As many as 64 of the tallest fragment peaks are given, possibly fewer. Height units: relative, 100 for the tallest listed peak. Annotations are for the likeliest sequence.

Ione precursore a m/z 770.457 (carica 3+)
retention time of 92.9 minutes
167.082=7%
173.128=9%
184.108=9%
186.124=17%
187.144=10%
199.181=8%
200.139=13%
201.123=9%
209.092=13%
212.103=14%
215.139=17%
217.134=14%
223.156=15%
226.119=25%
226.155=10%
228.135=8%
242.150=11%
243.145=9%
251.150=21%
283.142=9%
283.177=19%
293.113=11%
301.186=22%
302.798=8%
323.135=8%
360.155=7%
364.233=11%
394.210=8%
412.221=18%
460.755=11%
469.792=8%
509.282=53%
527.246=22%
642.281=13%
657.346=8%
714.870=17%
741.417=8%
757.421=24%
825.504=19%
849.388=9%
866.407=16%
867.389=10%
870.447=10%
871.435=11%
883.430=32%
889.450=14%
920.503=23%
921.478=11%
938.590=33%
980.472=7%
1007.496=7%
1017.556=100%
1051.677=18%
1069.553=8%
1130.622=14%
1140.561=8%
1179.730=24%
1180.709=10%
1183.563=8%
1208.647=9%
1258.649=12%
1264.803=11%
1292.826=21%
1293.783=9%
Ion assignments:
- y8, 1017.56
- y8^2, 509.28
- b9, 938.59
- b11, 1179.73
- y7, 920.50
- b12, 1292.83
- b8, 825.50
- y6^2, 412.22
- b10, 1051.68
- y9, 1130.62
- y3-17^2, 217.13
- a12, 1264.80
- y7^2, 460.76
- b9^2, 469.79
Best hit: GRLNLLTGLLQLPPELMFRK 0.90
Modified residues: none
Theoretical neutral mass: 2308.3453 Da
Bonds covered: 7 of 19
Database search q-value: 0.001
Protein: 2-oxoadipate dehydrogenase complex component E1 (Dhtkd1, A2ATU0)
Residues: 226-245
Measured neutral mass: 2308.349 Da

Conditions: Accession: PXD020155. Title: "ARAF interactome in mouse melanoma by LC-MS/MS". The biological material was derived from Mus musculus. Recorded for this sample: strain: NRAS-mutated mouse melanoma cells; material: cultured melanoma cells; medium: HAM F-12 with 10% fetal bovine serum; extract: anti-ARAF immunoprecipitation, on-bead tryptic digest. Digested with trypsin. Spectra from Q Exactive HF-X, fragmentation method HCD.